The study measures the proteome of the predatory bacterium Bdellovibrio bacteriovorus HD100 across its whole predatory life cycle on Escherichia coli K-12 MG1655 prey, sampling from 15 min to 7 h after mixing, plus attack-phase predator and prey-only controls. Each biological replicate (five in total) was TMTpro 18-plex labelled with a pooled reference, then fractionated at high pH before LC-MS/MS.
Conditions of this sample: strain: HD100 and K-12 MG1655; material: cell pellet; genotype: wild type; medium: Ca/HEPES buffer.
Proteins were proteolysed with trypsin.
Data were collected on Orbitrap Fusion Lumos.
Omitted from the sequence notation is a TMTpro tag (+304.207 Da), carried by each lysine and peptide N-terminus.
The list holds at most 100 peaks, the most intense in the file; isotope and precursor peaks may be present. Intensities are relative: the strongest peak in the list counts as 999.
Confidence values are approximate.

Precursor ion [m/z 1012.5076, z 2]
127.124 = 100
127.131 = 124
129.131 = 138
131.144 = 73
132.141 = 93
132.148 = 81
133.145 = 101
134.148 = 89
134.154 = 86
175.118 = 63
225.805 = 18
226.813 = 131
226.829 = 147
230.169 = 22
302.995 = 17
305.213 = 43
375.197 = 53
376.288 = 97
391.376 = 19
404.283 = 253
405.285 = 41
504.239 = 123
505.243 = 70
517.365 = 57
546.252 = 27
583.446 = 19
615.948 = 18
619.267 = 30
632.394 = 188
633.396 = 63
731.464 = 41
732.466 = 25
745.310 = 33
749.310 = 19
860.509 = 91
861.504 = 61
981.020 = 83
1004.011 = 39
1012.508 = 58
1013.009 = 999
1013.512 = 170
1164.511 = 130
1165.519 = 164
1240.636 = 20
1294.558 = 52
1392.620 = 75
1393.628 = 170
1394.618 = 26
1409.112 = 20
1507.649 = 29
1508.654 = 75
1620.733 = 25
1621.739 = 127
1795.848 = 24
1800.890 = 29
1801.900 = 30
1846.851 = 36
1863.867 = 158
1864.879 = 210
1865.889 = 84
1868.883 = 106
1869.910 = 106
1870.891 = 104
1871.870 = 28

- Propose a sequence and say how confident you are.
  VIDVEPTFAEDEAER
Assignment confidence: 0.99
Could also be: n/a

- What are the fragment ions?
  - 127.12: reporter ion
- 127.13: reporter ion
- 129.13: reporter ion
- 131.14: reporter ion
- 132.14: reporter ion
- 132.15: reporter ion
- 133.15: reporter ion
- 134.15: reporter ion
- 134.15: reporter ion
- 175.12: y1
- 305.21: tag ion
- 375.20: y3
- 376.29: a1
- 404.28: b1
- 405.29: b1 iso1
- 504.24: y4
- 505.24: y4 iso1
- 517.37: b2
- 546.25: int. PTFAE
- 619.27: y5
- 632.39: b3
- 633.40: b3 iso1
- 731.46: b4
- 732.47: b4 iso1
- 860.51: b5
- 1012.51: p^2+
- 1164.51: y10
- 1165.52: y10 iso1
- 1392.62: y12
- 1507.65: y13
- 1620.73: y14

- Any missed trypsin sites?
  None present.

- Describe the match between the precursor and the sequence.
  The error is -3.2 ppm relative to the theoretical m/z of 1012.5108.

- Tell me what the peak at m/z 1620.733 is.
  The peak at m/z 1620.733 is the ion y14, which here means the last 14 residues (IDVEPTFAEDEAER), charge 1+.